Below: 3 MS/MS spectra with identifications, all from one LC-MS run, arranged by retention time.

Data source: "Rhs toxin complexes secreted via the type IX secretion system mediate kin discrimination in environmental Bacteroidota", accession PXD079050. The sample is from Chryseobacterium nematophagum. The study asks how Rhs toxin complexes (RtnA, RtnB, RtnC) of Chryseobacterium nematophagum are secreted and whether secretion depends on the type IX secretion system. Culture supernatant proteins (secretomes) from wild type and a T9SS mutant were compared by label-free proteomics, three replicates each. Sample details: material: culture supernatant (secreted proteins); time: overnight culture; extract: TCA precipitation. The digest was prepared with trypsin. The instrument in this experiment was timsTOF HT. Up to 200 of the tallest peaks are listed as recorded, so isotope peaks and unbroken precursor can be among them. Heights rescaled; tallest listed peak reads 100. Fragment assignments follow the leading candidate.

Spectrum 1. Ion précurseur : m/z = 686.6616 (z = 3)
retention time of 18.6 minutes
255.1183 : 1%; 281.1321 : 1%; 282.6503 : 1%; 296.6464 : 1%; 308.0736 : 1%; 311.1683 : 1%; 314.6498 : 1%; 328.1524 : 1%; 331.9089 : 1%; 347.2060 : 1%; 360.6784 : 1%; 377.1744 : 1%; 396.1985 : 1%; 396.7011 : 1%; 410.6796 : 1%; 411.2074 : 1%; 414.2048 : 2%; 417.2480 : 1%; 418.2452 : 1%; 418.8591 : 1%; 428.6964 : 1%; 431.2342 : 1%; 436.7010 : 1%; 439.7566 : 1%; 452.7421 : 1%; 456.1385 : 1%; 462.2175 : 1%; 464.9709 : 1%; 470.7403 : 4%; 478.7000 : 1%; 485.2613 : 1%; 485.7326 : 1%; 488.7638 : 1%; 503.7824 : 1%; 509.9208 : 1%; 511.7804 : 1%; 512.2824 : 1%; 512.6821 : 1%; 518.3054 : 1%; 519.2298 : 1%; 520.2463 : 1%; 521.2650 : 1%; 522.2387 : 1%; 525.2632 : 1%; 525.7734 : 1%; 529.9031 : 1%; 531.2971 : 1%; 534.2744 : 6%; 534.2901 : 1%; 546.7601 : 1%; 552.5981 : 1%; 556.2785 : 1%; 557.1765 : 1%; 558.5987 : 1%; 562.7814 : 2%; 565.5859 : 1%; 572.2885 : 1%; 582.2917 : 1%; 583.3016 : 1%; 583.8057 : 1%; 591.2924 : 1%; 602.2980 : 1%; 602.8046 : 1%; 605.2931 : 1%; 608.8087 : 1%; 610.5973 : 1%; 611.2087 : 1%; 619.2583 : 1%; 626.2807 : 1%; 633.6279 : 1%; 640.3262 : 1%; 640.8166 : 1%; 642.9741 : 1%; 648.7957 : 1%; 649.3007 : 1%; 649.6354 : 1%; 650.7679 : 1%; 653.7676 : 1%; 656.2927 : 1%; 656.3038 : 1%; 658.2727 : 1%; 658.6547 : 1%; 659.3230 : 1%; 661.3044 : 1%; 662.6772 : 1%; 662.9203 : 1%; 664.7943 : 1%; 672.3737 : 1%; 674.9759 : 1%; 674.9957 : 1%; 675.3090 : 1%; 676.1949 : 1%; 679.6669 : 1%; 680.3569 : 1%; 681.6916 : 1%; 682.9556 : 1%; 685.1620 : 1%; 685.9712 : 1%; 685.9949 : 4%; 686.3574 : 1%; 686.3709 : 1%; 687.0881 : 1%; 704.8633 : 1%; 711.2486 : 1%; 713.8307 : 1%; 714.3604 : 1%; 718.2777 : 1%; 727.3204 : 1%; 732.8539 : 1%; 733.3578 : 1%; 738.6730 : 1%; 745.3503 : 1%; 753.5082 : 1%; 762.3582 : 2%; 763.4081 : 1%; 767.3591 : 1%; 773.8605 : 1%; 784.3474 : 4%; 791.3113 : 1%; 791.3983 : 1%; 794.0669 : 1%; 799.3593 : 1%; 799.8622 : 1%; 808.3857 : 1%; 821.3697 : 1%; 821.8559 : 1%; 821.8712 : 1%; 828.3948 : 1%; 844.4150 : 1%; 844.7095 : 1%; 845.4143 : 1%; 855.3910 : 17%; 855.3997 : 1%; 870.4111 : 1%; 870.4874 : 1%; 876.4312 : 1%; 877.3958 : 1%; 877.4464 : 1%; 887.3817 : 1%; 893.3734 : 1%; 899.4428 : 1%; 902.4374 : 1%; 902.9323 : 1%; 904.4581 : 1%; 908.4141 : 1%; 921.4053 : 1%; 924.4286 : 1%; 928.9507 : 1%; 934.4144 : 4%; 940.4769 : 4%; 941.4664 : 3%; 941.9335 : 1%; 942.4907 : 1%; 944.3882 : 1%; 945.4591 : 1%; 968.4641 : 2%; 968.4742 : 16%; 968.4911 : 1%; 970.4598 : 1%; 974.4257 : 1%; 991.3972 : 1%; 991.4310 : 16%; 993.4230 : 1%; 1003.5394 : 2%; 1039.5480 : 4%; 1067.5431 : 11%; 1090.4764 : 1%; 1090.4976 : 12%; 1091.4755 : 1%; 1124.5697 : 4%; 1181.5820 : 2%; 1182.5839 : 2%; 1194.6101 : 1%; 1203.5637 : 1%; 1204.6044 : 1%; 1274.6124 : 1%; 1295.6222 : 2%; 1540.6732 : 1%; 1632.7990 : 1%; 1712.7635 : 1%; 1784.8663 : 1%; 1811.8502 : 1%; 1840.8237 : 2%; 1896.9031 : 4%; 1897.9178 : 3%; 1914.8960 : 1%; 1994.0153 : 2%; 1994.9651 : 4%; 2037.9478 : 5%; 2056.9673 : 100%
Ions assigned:
- b9, 855.3910
- b10, 968.4742
- y10, 991.4310
- y11, 1090.4976
- b11, 1067.5431
- b11^2, 534.2744
- y9, 934.4144
- a10, 940.4769
- a11, 1039.5480
- b8, 784.3474
- b12, 1124.5697
- y7, 762.3582
- b13, 1181.5820
- b12^2, 562.7814
- b13 13C, 1182.5839
- b11-64, 1003.5394
- b19, 1840.8237
- b6, 656.2927
- y13, 1274.6124
- b18, 1712.7635
- y8, 877.3958
- b13^2, 591.2924
- b16, 1540.6732
- y12, 1203.5637
- y12^2, 602.2980
- b4, 462.2175
- b7, 727.3204
- b17^2 13C, 821.8712
- b11-18^2, 525.2632
- b14^2, 648.7957
- b17^2, 821.3697
- b13-18^2, 582.2917
- y4, 417.2480
- b5, 519.2298
- y12^2 13C, 602.8046
Peptide candidates: {"GRTM[+15.9949]GHAGAIVGGDEDTAQAK": "99%"}
Mods: oxidation on M4
Formula: C82H136N28O32S
Share of listed intensity explained: 38%
Source protein: Succinate--CoA ligase [ADP-forming] subunit alpha (sucD, A0A3M7LBH3)
Location: 243-263

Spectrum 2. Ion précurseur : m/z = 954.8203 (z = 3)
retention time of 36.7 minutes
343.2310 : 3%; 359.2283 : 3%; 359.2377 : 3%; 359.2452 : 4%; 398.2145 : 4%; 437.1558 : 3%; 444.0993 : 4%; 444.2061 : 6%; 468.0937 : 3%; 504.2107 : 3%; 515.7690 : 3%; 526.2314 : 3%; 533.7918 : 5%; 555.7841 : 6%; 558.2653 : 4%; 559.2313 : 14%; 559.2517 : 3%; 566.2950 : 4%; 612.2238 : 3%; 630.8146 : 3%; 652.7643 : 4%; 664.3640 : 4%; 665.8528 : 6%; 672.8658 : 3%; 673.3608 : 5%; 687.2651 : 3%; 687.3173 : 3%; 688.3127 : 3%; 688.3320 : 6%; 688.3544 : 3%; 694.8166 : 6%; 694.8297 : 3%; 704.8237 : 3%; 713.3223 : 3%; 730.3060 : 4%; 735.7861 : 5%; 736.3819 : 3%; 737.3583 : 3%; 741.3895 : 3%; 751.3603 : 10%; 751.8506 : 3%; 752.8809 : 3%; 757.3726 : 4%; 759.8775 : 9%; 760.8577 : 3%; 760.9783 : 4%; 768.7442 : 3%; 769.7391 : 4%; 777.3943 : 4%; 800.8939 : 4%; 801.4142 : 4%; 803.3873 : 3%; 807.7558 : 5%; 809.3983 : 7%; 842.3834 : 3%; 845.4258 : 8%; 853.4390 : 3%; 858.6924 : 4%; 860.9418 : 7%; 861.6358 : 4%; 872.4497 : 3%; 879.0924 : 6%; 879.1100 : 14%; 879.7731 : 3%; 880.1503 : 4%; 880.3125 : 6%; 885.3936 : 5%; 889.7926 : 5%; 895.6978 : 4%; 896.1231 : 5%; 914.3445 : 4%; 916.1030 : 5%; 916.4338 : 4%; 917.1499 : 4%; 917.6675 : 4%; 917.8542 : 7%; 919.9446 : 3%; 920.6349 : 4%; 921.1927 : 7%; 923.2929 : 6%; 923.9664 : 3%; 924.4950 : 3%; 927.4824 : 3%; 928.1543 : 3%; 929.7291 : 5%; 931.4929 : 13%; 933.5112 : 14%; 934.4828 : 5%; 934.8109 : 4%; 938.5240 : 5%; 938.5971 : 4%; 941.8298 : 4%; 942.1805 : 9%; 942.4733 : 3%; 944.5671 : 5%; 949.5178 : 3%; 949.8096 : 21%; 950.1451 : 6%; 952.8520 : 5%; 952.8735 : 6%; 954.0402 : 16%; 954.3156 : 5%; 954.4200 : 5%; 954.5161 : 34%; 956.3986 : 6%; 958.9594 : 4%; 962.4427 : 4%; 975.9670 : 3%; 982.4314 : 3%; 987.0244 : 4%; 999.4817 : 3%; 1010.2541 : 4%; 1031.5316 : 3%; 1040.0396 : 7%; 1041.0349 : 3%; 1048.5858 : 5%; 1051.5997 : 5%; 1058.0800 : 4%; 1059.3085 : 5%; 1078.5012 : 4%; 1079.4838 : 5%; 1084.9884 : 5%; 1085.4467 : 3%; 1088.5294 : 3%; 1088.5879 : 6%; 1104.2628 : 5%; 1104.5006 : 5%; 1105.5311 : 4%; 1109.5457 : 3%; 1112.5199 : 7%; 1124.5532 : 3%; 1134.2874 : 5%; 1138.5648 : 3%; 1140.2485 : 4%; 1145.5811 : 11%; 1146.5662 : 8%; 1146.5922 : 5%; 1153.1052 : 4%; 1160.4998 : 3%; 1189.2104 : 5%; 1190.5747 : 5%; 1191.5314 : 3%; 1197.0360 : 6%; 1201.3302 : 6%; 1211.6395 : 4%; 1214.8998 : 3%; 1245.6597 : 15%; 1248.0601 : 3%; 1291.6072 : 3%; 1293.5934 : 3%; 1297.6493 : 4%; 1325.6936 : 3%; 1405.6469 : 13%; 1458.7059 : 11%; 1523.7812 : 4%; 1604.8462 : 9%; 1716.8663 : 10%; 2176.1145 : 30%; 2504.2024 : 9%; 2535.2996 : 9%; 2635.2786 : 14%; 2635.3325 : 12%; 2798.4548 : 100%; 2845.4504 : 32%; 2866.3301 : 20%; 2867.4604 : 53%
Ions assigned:
- y20, 2176.1145
- y12, 1245.6597
- y24^3, 879.1100
- b5, 559.2313
- b12, 1405.6469
- y8, 931.4929
- y24, 2635.3325
- b15, 1716.8663
- b13-17^2, 751.3603
- b13^2, 759.8775
- b23, 2504.2024
- y15, 1604.8462
- y11, 1146.5662
- y23^3, 845.4258
- y19^2, 1040.0396
- b14^2, 809.3983
- b4, 444.2061
- b12-17^2, 694.8166
- y3, 359.2452
- y13-17^2, 664.3640
- b14-17^2, 800.8939
- b9^2, 515.7690
- y19-17^2, 1031.5316
- y13^2, 672.8658
Peptide candidates: {"NITDDKPFVNNM[+15.9949]IVVGASTNKNDALR": "90%"}
Mods: oxidation on M12
Formula: C121H200N36O42S
Share of listed intensity explained: 20%

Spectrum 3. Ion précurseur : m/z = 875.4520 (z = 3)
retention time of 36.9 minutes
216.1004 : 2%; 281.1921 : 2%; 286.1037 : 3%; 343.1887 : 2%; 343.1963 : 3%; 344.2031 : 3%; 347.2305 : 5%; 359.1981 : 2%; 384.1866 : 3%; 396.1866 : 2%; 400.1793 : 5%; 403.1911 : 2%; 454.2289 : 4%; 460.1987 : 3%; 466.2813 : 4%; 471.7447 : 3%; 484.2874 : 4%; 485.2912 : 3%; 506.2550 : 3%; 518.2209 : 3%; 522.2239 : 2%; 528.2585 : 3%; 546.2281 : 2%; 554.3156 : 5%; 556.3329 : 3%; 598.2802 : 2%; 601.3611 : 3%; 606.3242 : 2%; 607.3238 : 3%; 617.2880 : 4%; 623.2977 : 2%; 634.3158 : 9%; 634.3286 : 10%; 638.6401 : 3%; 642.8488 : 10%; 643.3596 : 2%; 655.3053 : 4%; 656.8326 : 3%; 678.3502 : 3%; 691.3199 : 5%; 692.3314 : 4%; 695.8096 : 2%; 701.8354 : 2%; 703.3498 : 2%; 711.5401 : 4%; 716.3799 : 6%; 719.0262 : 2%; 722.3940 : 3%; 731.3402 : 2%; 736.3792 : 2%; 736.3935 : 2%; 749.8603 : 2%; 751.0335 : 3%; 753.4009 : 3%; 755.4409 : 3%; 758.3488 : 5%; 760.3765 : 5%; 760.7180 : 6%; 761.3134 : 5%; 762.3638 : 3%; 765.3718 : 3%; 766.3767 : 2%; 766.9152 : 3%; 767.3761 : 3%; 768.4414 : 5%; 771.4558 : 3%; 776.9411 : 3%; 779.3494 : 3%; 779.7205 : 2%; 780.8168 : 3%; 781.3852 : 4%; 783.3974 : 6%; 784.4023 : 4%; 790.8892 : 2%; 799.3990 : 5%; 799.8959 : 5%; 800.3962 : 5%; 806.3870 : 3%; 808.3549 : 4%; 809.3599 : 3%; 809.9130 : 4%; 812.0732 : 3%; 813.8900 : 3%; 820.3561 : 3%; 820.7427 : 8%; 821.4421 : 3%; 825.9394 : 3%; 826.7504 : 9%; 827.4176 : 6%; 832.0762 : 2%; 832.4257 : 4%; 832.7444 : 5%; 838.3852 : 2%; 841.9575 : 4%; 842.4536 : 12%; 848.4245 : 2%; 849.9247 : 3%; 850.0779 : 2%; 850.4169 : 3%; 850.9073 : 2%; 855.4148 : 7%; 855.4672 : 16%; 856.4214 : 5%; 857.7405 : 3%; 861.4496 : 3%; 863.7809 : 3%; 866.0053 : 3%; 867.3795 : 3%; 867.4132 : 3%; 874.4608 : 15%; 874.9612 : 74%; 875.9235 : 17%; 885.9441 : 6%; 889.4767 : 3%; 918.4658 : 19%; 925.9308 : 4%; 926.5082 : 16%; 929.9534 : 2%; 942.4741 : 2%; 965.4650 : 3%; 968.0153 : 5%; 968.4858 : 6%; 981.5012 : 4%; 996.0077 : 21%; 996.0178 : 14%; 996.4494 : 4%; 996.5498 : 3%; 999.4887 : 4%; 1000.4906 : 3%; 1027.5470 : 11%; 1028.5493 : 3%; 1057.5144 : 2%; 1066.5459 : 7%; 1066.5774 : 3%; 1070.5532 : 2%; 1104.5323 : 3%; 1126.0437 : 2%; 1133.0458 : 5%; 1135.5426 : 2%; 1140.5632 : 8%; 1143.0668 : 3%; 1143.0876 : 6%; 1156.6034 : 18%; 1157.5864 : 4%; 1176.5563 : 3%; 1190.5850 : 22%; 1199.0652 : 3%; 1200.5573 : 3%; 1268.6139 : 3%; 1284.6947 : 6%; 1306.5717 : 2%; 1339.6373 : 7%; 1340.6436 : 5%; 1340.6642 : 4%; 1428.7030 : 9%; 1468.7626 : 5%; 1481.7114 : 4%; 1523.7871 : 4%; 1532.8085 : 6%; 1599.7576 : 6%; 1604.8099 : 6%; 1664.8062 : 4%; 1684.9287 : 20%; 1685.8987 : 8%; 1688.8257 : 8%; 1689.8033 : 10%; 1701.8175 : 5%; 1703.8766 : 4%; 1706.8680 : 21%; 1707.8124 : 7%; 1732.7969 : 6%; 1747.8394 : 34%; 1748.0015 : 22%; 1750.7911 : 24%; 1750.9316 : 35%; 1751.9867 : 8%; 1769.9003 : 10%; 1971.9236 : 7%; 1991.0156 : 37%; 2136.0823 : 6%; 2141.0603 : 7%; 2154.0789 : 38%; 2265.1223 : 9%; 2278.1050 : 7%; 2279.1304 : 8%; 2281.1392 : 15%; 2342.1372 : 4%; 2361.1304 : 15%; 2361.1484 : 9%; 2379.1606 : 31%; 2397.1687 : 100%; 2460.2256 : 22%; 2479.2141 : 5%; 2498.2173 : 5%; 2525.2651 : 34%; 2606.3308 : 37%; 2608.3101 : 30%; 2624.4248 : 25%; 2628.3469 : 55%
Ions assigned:
- y22, 2397.1687
- y20, 2154.0789
- y19, 1991.0156
- y23, 2525.2651
- b22, 2379.1606
- b23-18, 2460.2256
- y22-17^2, 1190.5850
- y16, 1706.8680
- b8, 918.4658
- y11, 1156.6034
- y8, 855.4672
- y9, 926.5082
- y19^2, 996.0178
- y10, 1027.5470
- b16, 1769.9003
- y12-17^2, 634.3286
- y12^2, 642.8488
- b22-18, 2361.1484
- y21-17, 2265.1223
- b5, 634.3158
- b21, 2278.1050
- b20, 2141.0603
- y20-18, 2136.0823
- y13^2, 716.3799
- y12, 1284.6947
- y14, 1532.8085
- b14^2 13C, 799.8959
- b14^2, 799.3990
- y21-17^2, 1133.0458
- b13, 1468.7626
- b14^2 13C2, 800.3962
- y3, 347.2305
- y7, 768.4414
- y4, 484.2874
- b4-17, 454.2289
- b5-17, 617.2880
- b12, 1340.6642
- y4-18, 466.2813
- y14^2, 766.9152
- y4 13C, 485.2912
- b11-17, 1176.5563
- y10 13C, 1028.5493
- b15^2, 849.9247
- b3, 343.1963
- a5, 606.3242
- b14-17^2, 790.8892
- b7^2, 403.1911
Peptide candidates: {"VKDQYGNISSTFKETASNVAHTVK": "99%"}
Mods: none
Formula: C114H182N32O39
Share of listed intensity explained: 37%
Source protein: YtxH domain-containing protein (D1631_10565, A0A3M7TJH8)
Location: 63-86